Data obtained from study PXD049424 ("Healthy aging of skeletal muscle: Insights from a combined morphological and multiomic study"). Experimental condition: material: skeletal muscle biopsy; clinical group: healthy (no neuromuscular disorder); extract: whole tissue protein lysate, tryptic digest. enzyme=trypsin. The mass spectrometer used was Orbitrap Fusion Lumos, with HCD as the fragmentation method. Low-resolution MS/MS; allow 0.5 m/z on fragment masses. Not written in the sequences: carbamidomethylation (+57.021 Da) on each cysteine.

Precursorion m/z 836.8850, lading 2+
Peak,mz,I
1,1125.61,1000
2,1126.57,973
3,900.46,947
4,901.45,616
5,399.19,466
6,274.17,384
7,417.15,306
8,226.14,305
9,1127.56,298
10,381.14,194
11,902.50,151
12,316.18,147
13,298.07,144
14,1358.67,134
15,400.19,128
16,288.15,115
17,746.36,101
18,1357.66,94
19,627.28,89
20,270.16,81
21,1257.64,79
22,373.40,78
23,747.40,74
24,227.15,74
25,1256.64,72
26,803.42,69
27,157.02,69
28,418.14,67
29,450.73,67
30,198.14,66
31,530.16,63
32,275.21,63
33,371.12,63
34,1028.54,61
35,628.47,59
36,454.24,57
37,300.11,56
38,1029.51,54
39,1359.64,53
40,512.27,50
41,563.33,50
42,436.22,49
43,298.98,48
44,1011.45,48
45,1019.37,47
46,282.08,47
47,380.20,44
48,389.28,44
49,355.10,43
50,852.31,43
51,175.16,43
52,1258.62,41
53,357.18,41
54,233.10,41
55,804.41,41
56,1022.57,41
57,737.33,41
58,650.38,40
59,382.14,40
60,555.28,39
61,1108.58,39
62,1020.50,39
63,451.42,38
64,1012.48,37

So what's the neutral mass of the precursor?
Neutral mass: 1671.755 Da; formula: (m/z − 1.00728) × 2.

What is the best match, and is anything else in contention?
EWTMPQPGPPYDVR [90%]

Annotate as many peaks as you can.
y1-H2O at 157.02 | y1 at 175.16 | y2 at 274.17 | a2 at 288.15 | b2-H2O at 298.07 | b2 at 316.18 | y3-H2O at 371.12 | b3-H2O at 399.19 | b3-H2O isotope at 400.19 | b3 at 417.15 | b3 isotope at 418.14 | y8++ at 450.73 | b4-H2O at 530.16 | y10++ at 563.33 | b5-H2O at 627.28 | y6 at 746.36 | y7 at 803.42 | y7 isotope at 804.41 | b7-H2O at 852.31 | y8 at 900.46 | y8 isotope at 901.45 | y9-NH3 at 1011.45 | y9-NH3 isotope at 1012.48 | y9 at 1028.54 | y10-NH3 at 1108.58 | y10 at 1125.61 | y11 at 1256.64 | y12 at 1357.66

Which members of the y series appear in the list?
y1, y2, y6, y7, y8, y9, y10, y11 and y12.

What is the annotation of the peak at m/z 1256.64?
Ion: y11. m/z: 1256.64. Corresponds to the last 11 residues (MPQPGPPYDVR), charge 1+.